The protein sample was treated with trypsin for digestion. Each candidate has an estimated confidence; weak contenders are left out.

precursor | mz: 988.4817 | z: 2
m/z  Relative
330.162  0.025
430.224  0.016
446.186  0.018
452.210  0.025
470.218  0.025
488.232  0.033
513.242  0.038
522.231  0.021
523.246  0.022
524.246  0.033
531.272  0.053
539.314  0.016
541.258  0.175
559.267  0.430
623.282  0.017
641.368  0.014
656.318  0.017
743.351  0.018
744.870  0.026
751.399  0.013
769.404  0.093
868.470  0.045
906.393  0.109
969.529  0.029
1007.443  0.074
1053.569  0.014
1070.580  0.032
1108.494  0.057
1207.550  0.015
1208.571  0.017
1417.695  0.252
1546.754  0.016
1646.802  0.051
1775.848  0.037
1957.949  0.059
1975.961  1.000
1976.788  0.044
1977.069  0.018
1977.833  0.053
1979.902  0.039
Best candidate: SLETGAPLVTTPEGTTNC[Carbamidomethyl]K
Confidence: 50%
Lower-ranked matches: SLETGAPIVTTPEGTTNC[Carbamidomethyl]K [50%]
These differ only by I and L, which have the same mass.
Precursor neutral mass: 1974.949 Da
Annotated peaks (first sequence):
ion	m/z
b(3)	330.162
b(5)-H2O	470.218
b(5)	488.232
y(4)	522.231
a(6)	531.272
b(6)-H2O	541.258
b(6)	559.267
y(5)	623.282
b(7)	656.318
y(14)++	744.870
b(8)-H2O	751.399
b(8)	769.404
b(9)	868.470
y(8)	906.393
b(10)	969.529
y(9)	1007.443
b(11)	1070.580
y(10)	1108.494
y(11)	1207.550
y(13)	1417.695
y(16)	1646.802
y(17)	1775.848
precursor	1975.961